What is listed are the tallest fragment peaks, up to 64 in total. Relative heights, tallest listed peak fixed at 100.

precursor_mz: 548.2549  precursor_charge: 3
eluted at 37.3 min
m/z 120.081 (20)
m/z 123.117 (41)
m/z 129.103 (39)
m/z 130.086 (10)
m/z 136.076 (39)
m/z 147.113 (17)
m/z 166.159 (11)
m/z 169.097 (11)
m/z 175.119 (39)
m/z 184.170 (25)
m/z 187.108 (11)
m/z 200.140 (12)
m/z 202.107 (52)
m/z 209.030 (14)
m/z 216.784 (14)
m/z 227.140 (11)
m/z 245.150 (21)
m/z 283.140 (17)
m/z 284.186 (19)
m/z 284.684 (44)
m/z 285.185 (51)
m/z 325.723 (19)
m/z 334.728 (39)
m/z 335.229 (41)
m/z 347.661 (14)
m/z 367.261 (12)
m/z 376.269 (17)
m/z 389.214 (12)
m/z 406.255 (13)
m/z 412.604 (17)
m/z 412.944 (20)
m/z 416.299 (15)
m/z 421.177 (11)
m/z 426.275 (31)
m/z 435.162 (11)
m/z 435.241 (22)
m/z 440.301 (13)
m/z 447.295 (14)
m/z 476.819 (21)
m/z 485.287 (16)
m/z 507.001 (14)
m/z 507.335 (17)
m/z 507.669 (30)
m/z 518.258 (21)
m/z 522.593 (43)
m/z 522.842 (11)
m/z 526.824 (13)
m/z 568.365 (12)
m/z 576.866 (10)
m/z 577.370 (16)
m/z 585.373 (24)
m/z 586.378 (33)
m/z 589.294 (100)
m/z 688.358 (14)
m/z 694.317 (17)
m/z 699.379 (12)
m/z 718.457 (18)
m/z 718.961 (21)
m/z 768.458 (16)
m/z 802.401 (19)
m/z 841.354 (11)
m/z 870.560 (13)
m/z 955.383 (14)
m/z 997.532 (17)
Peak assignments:
| m/z | ion |
|---|---|
| 175.119 | y1 +R |
| 389.214 | y3 +VD |
| 518.258 | y4 +E |
| 589.294 | y5 +A |
| 688.358 | y6 +V |
| 802.401 | y7 +N |
| 694.317 | b6 |
| 347.661 | b6(2+) |
| 841.354 | b7 +M(+15.99) |
| 421.177 | b7(2+) |
| 955.383 | b8 +N |
| 435.162 | b4-H2O |
Call: (+42.01)-DHASIQM(+15.99)NVAEVDR
Confidence in the match: 55%
Other possibilities: another sequence or form [45%]
Precursor neutral mass: 1641.743 Da

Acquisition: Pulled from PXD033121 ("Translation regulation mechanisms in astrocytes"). The analysed material came from Mus musculus. Digest: trypsin. These are HCD spectra acquired on Q Exactive HF.